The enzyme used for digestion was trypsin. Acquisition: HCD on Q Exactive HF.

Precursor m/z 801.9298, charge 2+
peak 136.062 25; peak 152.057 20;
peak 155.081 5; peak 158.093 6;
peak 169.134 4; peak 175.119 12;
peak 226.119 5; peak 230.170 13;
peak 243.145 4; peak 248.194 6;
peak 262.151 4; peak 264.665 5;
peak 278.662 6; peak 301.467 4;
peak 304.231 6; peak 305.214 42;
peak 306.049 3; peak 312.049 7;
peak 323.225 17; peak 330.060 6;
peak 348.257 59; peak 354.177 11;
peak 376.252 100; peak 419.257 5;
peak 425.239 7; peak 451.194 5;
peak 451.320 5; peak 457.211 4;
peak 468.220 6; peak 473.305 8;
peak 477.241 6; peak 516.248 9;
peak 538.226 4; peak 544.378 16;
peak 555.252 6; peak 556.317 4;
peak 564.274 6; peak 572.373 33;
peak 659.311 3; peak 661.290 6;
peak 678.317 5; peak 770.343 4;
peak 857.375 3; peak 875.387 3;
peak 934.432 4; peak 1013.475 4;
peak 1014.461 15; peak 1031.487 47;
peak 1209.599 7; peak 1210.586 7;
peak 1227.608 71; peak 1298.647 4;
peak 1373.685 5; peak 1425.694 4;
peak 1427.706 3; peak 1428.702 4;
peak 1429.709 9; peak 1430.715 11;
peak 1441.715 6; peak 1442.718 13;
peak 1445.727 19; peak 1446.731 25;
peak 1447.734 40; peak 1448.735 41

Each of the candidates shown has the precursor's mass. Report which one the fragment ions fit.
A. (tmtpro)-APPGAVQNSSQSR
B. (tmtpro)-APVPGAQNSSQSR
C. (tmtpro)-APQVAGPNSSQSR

Selected: B, (tmtpro)-APVPGAQNSSQSR. Looking at matched b and y ions, we get 8 for A, 12 for B and 8 for C.

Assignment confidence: high, 99%
Assignments:
376.252  b1
1227.608  y12
348.257  a1
1031.487  y10
305.214  cleaved tag
572.373  b3
544.378  a3
1014.461  y10-NH3
175.119  y1
354.177  PGAQ internal
516.248  y10++
473.305  b2
1210.586  y12-NH3
1209.599  y12-H2O
468.220  PGAQN internal
564.274  y5
555.252  PGAQNS internal
661.290  y6-NH3
158.093  y1-NH3
477.241  y4
226.119  PGA internal
678.317  y6
155.081  PG internal
262.151  y2
934.432  y9
1013.475  y10-H2O